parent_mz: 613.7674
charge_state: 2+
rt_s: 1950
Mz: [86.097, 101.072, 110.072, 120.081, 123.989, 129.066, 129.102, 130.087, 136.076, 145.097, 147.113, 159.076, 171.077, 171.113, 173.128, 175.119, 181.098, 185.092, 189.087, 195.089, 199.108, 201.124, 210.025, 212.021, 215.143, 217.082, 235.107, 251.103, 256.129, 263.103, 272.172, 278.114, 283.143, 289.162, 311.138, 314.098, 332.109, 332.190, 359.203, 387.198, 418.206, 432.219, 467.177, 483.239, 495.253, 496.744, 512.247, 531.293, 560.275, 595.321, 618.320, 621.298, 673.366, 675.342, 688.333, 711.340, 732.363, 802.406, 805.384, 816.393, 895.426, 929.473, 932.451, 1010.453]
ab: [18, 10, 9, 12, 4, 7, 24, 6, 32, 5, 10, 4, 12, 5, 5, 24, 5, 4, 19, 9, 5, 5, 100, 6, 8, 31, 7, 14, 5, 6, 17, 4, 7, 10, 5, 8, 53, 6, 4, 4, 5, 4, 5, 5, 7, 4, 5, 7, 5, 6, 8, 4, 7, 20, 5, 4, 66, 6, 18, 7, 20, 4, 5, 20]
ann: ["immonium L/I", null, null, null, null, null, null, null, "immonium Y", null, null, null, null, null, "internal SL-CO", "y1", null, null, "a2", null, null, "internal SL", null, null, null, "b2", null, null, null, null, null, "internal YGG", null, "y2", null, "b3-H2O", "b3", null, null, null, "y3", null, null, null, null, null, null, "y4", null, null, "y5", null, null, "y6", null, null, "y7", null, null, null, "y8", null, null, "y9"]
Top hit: TDDYGGSLENR, high, 99%
PTMs: none | Molecular formula: C49H75N15O22 | Theoretical neutral mass: 1225.5211 Da | Error: -0.7 ppm | Backbone bonds with an ion: 9 of 10

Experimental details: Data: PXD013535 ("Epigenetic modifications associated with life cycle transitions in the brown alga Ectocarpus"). This one is from Ectocarpus siliculosus. The proteins were cleaved with trypsin. These are HCD spectra acquired on Q Exactive HF-X.